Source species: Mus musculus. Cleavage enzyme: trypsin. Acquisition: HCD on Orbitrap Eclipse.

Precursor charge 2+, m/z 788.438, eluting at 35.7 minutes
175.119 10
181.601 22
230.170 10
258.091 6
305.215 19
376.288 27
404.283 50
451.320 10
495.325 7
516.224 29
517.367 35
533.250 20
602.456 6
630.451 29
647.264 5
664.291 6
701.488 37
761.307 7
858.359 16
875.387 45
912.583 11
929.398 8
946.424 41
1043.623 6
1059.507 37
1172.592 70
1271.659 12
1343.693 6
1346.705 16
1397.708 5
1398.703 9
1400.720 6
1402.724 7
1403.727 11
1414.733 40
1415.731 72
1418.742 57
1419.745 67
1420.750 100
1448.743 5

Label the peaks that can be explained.
175.119 [y1], 533.250 [y4], 664.291 [y5], 875.387 [y7], 946.424 [y8], 1059.507 [y9], 1172.592 [y10], 404.283 [b1], 517.367 [b2], 630.451 [b3], 701.488 [b4], 912.583 [b6], 1043.623 [b7], 516.224 [y4-17], 647.264 [y5-17], 761.307 [y6-17], 858.359 [y7-17], 929.398 [y8-17], 376.288 [a1], 602.456 [a3], 258.091 [int. PC[Carbamidomethyl]], 305.215 [whole tag]

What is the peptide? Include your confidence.
[TMTpro]-VLIAPNMPC[Carbamidomethyl]TR
How sure: confident

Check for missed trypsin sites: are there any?
The peptide contains none.

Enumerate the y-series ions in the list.
y1, y4, y5, y7, y8, y9 and y10.